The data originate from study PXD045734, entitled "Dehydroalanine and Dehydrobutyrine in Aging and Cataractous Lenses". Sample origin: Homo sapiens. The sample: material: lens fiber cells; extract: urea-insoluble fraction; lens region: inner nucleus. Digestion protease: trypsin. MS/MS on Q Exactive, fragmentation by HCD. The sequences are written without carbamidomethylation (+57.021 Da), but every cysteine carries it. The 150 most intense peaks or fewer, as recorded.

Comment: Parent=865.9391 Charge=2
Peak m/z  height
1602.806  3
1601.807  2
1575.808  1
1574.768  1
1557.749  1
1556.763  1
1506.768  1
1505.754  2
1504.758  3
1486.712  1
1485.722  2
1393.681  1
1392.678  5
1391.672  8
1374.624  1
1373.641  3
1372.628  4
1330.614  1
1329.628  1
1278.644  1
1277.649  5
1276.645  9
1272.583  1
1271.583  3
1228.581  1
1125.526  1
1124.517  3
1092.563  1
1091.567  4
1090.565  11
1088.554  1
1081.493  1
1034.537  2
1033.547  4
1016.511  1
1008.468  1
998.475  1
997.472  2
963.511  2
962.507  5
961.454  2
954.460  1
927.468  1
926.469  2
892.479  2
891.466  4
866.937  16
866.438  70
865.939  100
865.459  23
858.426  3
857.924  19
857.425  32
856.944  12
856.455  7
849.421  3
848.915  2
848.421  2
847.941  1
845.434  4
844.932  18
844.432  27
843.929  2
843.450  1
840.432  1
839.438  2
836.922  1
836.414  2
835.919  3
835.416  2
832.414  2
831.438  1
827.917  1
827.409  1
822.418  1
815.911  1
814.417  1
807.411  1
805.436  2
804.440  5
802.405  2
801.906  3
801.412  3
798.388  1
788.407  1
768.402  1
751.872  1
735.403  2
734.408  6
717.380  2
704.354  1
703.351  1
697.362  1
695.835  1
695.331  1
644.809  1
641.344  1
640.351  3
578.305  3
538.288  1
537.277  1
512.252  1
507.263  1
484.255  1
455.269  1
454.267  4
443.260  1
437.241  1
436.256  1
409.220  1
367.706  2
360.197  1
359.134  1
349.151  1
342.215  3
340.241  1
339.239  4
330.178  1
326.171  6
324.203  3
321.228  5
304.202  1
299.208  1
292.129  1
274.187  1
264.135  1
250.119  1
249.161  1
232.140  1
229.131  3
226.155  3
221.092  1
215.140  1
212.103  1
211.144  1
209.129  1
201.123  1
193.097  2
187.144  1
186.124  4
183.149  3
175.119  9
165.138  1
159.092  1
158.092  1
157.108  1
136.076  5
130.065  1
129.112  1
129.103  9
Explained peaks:
y1 +R 175.12
y2 +G 232.14
y3 +Q 360.20
y4 +F 507.26
y5 +A 578.31
y6 +R 734.41
y7 +D 849.42
y10(2+) +FYE 644.81
y11(2+) +T 695.33
y12(2+) +I 751.87
y13(2+) +K 815.91
b2 +[Carbamyl]-GK 229.13
b3 +I 342.22
b4 +T 443.26
b8 997.47
b13 1556.76
y1-18 157.11
y1-17 158.09
y6-17 717.38
y7-18 831.44
y7-17 832.41
y8-17 961.45
y9-17 1124.52
y10-17 1271.58
y11-17 1372.63
y12-17 1485.72
y13-17(2+) 807.41
b2-17 212.10
b3-18 324.20
prec-18(2+) 856.94
prec-17(2+) 857.43
prec(2+) 865.94
R immonium 129.11
Y immonium 136.08
y11(2+) iso1 695.84
prec-17(2+) iso1 857.92
prec-17(2+) iso2 858.43
prec(2+) iso1 866.44
prec(2+) iso2 866.94
b8 iso1 998.48
y9-17 iso1 1125.53
y10-17 iso1 1272.58
y11-17 iso1 1373.64
Ranked matches:
1. [Carbamyl]-GKITFYEDRAFQGR | 70%
2. GK[Carbamyl]ITFYEDRAFQGR | 15%
The site of the modification is ambiguous.
Precursor neutral mass: 1729.864 Da